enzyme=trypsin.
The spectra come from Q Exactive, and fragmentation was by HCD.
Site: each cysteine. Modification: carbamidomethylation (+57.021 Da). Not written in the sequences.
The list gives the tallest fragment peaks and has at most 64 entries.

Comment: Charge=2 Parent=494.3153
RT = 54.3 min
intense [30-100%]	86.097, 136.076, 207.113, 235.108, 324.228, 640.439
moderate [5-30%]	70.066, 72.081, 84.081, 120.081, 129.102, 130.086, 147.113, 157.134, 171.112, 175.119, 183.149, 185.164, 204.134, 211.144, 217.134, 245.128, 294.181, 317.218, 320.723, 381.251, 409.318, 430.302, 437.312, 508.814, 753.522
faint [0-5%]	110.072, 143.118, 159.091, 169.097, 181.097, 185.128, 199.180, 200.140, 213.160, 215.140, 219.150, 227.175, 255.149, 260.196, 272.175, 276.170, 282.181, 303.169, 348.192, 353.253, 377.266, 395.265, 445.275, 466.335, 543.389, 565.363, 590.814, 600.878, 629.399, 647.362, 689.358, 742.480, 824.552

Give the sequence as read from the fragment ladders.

Taking the precursor at m/z 494.3153 with its charge of 2+, we get a neutral mass of 986.616 Da.

y series read C-terminus first; origin at water plus a proton (19.018):
y1 147.113: +128.095 = K
y2 204.134: +57.021 = G
y3 317.218: +113.084 = L/I
y4 430.302: +113.084 = L/I
y5 543.389: +113.087 = L/I
y6 640.439: +97.050 = P
y7 753.522: +113.083 = L/I
y8 824.552: +71.030 = A
Subtract the last y ion from the whole peptide (MH+): 163.07 = Y

b ladder, starting at 1.007 for a proton, read from the N-terminus:
b2 235.108: +234.101 = a gap that may be A + Y, or F + S, or H + P (this step gives no order)
b3 348.192: +113.084 = L/I

The peptide matched here is YAIPIIIGK; its mass is calculated as 986.616 Da. The masses do not tell L from I, so that choice is not read from the ladders.

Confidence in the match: confident
Annotation: 86.097: immonium L/I | 235.108: b2 | 640.439: y6 | 207.113: a2 | 136.076: immonium Y | 324.228: internal-IPI | 211.144: internal-IP | 320.723: y6²⁺ | 317.218: y3 | 70.066: immonium P | 147.113: y1 | 183.149: internal-IP-CO | 129.102: y1-H2O | 430.302: y4 | 437.312: internal-IPII | 204.134: y2 | 753.522: y7 | 84.081: immonium K-NH3 | 171.112: internal-IG | 157.134: internal-AI-CO | 130.086: y1-NH3 | 824.552: y8 | 377.266: y7²⁺ | 348.192: b3 | 543.389: y5 | 143.118: internal-IG-CO | 185.128: internal-AI | 282.181: internal-AIP | 395.265: internal-AIPI | 199.180: internal-II-CO | 227.175: internal-II